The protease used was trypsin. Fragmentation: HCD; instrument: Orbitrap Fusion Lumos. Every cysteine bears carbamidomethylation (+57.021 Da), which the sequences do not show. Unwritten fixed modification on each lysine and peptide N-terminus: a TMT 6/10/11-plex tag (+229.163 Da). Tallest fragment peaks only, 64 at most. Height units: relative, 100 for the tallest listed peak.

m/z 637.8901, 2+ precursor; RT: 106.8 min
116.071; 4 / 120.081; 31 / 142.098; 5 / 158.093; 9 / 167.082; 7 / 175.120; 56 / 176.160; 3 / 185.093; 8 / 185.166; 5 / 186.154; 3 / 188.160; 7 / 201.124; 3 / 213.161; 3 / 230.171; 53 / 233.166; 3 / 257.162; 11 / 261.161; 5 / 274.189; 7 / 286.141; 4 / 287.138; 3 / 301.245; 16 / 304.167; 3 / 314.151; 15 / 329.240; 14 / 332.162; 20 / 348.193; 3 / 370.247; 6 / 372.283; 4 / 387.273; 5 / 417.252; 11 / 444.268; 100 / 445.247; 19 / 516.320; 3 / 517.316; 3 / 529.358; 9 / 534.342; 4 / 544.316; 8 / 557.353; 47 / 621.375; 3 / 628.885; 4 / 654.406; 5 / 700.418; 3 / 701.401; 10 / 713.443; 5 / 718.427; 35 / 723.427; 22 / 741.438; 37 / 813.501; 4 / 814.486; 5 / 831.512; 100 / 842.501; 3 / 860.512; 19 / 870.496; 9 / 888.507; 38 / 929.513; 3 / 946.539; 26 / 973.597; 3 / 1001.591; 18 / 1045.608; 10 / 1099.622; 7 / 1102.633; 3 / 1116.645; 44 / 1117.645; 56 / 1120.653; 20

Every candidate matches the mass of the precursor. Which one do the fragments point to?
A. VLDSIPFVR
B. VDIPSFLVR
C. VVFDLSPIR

Choose B, VDIPSFLVR. Matched b and y ions by option: 7 for A, 15 for B and 3 for C.

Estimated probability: 99%
Annotation:
Imm-F: 120.08
y1-NH3: 158.09
PS-H2O internal: 167.08
y1: 175.12
PS internal: 185.09
LV-CO internal: 185.17
LV internal: 213.16
whole tag: 230.17
FL-CO internal: 233.17
y2-NH3: 257.16
FL internal: 261.16
y2: 274.19
a1: 301.25
PSF-H2O internal: 314.15
b1: 329.24
PSF internal: 332.16
SFL internal: 348.19
y3-NH3: 370.25
y3: 387.27
b2: 444.27
IPSF internal: 445.25
y4-NH3: 517.32
a3: 529.36
y4: 534.34
PSFLV internal: 544.32
b3: 557.35
y5: 621.38
precursor-H2O++: 628.89
b4: 654.41
y6-H2O: 700.42
y6-NH3: 701.40
a5: 713.44
y6: 718.43
b5-H2O: 723.43
b5: 741.44
y7-H2O: 813.50
y7-NH3: 814.49
y7: 831.51
a6: 860.51
b6-H2O: 870.50
b6: 888.51
y8-NH3: 929.51
y8: 946.54
a7: 973.60
b7: 1001.59